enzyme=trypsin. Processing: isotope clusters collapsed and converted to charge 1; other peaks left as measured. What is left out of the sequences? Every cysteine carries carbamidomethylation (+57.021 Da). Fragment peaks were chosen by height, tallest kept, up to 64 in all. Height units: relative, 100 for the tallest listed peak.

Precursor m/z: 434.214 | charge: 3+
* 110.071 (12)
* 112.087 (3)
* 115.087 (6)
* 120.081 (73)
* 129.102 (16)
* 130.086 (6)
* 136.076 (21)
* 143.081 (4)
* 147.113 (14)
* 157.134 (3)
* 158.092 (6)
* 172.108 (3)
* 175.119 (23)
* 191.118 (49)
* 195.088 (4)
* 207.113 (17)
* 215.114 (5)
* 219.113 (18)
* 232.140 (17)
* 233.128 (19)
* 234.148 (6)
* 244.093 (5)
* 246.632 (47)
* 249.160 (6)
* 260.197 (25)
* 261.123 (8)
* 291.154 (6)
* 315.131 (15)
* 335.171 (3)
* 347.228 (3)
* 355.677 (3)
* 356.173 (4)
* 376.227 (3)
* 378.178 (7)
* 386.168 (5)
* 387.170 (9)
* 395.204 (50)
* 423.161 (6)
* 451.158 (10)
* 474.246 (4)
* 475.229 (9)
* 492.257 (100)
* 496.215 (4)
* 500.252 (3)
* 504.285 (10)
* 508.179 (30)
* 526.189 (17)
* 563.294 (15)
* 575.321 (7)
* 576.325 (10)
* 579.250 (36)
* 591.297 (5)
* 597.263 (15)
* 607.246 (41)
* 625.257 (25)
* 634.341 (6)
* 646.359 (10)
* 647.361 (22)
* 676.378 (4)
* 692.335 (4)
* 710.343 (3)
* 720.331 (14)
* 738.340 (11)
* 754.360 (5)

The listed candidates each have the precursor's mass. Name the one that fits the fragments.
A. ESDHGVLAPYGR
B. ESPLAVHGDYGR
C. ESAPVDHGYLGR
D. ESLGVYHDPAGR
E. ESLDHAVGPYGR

It is A, ESDHGVLAPYGR. Matching b and y ions: 10 for A, 3 for B, 2 for C, 2 for D and 5 for E.

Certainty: 99%
Annotation:
175.119	y1
232.140	y2
395.204	y3
492.257	y4
246.632	y4(2+)
563.294	y5
676.378	y6
526.189	b5
625.257	b6
738.340	b7
158.092	y1-NH3
215.114	y2-NH3
378.178	y3-NH3
474.246	y4-H2O
475.229	y4-NH3
451.158	b4-H2O
508.179	b5-H2O
607.246	b6-H2O
720.331	b7-H2O
597.263	a6
710.343	a7
195.088	internal HG
233.128	internal PY-CO
261.123	internal PY
110.071	immonium H
112.087	immonium R-NH3
136.076	immonium Y